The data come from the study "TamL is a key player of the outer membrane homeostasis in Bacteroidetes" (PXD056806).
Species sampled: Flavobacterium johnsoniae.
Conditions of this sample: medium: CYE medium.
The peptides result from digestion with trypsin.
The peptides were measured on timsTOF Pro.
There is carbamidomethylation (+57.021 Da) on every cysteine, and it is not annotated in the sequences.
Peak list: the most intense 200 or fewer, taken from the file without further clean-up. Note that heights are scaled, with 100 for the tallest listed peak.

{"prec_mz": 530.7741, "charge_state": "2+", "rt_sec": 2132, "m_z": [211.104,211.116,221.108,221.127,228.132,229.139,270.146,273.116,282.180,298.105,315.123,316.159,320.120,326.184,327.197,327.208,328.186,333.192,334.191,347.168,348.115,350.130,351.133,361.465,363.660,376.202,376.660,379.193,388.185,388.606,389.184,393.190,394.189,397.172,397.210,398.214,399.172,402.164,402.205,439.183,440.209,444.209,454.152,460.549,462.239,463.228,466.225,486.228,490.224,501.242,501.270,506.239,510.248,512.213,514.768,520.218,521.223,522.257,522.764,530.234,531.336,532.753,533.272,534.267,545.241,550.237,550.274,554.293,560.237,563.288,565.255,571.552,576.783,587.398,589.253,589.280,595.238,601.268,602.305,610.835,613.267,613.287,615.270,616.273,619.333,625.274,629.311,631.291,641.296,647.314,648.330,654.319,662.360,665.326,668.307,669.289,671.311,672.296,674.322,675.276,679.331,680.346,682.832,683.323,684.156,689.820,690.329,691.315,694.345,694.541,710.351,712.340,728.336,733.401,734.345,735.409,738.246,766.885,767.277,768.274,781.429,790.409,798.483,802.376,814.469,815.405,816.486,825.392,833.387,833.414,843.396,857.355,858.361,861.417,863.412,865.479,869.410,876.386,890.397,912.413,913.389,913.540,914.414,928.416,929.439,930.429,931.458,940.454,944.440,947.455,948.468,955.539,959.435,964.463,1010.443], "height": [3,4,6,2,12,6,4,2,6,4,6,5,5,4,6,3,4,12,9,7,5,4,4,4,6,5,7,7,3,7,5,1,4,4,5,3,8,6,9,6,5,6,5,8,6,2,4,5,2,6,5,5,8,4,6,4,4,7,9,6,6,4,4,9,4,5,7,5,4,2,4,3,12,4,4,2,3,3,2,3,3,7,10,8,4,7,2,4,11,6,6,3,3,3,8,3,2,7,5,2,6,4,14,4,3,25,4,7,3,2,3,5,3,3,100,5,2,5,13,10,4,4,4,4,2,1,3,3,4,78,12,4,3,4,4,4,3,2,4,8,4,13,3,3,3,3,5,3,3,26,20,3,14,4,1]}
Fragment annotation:
734.345 → y6
833.414 → y7
947.455 → y8
333.192 → y2
228.132 → b2
522.764 → parent-NH3++ iso1
522.257 → parent-NH3++
647.314 → y5
327.197 → b3
462.239 → y3
402.164 → internal-SNAE
397.210 → b4-NH3
533.272 → y4
211.104 → b2-NH3
710.351 → b7-H2O
929.439 → y8-H2O
930.429 → y8-NH3
629.311 → y5-H2O
815.405 → y7-H2O
Peptide: LNVSNAEWK [99%]
PTMs: none; Explained intensity: 29%; Bonds covered: 7 of 8; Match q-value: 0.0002; Measured neutral mass: 1059.534 Da